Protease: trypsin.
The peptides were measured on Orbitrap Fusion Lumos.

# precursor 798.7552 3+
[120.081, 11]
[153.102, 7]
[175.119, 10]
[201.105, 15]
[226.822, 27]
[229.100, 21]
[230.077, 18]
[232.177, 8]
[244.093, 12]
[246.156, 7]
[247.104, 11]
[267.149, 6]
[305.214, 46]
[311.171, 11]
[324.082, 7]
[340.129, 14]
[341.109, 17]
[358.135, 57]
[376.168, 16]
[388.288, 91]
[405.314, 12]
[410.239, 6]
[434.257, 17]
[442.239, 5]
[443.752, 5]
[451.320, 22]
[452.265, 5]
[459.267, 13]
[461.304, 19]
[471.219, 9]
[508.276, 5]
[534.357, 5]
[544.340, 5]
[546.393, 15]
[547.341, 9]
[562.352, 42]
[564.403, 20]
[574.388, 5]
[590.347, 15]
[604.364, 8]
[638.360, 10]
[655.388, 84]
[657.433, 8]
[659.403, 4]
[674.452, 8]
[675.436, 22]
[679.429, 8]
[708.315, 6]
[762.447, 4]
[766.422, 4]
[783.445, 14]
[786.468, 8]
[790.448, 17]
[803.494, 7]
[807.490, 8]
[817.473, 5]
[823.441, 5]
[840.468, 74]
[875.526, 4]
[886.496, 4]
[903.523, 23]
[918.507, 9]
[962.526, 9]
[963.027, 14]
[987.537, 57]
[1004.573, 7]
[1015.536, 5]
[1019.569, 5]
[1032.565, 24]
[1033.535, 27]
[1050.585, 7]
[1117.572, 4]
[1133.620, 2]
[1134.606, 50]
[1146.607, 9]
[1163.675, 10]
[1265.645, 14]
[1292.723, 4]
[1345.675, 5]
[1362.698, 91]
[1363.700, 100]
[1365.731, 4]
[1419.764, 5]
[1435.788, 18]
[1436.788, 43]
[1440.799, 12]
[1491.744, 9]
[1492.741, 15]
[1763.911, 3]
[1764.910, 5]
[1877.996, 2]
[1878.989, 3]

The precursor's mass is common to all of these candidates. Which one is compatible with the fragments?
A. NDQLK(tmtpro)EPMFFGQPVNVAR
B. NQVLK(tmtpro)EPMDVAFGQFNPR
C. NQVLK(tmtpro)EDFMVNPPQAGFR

A, namely NDQLK(tmtpro)EPMFFGQPVNVAR. Compare the matched b and y ions: 18 for A, 2 for B and 1 for C.

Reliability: almost certain
Matched peaks: 120.08: imm. F, 175.12: y1, 201.11: internal PM-CO, 229.10: internal PM, 230.08: b2, 244.09: internal DQ, 246.16: y2, 305.21: whole tag, 311.17: internal PVN, 340.13: b3-H2O, 341.11: b3-NH3, 358.14: b3, 376.17: internal PMF, 410.24: internal PVNV, 442.24: y4-NH3, 443.75: b5-NH3++, 452.27: b5++, 459.27: y4, 471.22: b4, 508.28: b6-NH3++, 534.36: internal K(tmtpro)E-CO, 544.34: internal K(tmtpro)E-H2O, 546.39: internal LK(tmtpro), 562.35: internal K(tmtpro)E, 638.36: y6-NH3, 655.39: y6, 659.40: internal K(tmtpro)EP, 674.45: internal QLK(tmtpro), 675.44: internal LK(tmtpro)E, 708.32: internal PMFFGQ, 766.42: y7-NH3, 783.45: y7, 790.45: internal K(tmtpro)EPM, 803.49: internal QLK(tmtpro)E, 823.44: y8-NH3, 840.47: y8, 875.53: a5, 886.50: b5-NH3, 903.52: b5, 962.53: y14++, 963.03: y14++ isotope, 987.54: y9, 1004.57: a6, 1015.54: b6-NH3, 1032.57: b6, 1117.57: y10-NH3, 1134.61: y10, 1265.65: y11, 1345.68: y12-NH3, 1362.70: y12, 1363.70: y12 isotope, 1491.74: y13, 1492.74: y13 isotope